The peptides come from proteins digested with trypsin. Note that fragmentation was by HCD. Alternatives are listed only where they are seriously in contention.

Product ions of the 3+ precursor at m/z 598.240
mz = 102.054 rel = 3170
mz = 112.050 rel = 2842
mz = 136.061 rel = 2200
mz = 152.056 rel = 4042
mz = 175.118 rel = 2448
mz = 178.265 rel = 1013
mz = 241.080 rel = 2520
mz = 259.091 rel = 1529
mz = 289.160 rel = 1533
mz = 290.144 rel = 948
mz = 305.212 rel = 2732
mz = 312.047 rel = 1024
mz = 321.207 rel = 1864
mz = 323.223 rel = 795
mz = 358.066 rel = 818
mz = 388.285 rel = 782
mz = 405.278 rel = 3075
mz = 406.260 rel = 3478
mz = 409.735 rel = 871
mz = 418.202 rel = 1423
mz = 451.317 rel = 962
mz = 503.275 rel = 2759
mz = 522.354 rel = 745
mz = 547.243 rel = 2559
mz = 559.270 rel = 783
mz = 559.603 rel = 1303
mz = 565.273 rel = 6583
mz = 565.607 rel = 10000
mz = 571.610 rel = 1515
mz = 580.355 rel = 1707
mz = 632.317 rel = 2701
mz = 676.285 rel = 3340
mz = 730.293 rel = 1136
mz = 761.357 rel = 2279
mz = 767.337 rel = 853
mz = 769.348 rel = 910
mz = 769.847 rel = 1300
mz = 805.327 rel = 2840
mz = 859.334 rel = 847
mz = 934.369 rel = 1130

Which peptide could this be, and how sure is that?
{"[TMTpro]-S[Phospho]EEEEEEEENR": "99%"}

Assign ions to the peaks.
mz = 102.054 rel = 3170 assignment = E immonium
mz = 112.050 rel = 2842 assignment = n/a
mz = 136.061 rel = 2200 assignment = n/a
mz = 152.056 rel = 4042 assignment = n/a
mz = 175.118 rel = 2448 assignment = y1
mz = 178.265 rel = 1013 assignment = n/a
mz = 241.080 rel = 2520 assignment = n/a
mz = 259.091 rel = 1529 assignment = n/a
mz = 289.160 rel = 1533 assignment = y2
mz = 290.144 rel = 948 assignment = n/a
mz = 305.212 rel = 2732 assignment = cleaved tag
mz = 312.047 rel = 1024 assignment = n/a
mz = 321.207 rel = 1864 assignment = n/a
mz = 323.223 rel = 795 assignment = n/a
mz = 358.066 rel = 818 assignment = n/a
mz = 388.285 rel = 782 assignment = n/a
mz = 405.278 rel = 3075 assignment = n/a
mz = 406.260 rel = 3478 assignment = n/a
mz = 409.735 rel = 871 assignment = n/a
mz = 418.202 rel = 1423 assignment = y3
mz = 451.317 rel = 962 assignment = n/a
mz = 503.275 rel = 2759 assignment = b2-H3PO4
mz = 522.354 rel = 745 assignment = n/a
mz = 547.243 rel = 2559 assignment = y4
mz = 559.270 rel = 783 assignment = n/a
mz = 559.603 rel = 1303 assignment = n/a
mz = 565.273 rel = 6583 assignment = n/a
mz = 565.607 rel = 10000 assignment = n/a
mz = 571.610 rel = 1515 assignment = n/a
mz = 580.355 rel = 1707 assignment = n/a
mz = 632.317 rel = 2701 assignment = b3-H3PO4
mz = 676.285 rel = 3340 assignment = y5
mz = 730.293 rel = 1136 assignment = b3
mz = 761.357 rel = 2279 assignment = b4-H3PO4
mz = 767.337 rel = 853 assignment = n/a
mz = 769.348 rel = 910 assignment = n/a
mz = 769.847 rel = 1300 assignment = n/a
mz = 805.327 rel = 2840 assignment = y6
mz = 859.334 rel = 847 assignment = b4
mz = 934.369 rel = 1130 assignment = y7

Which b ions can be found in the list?
b3 and b4.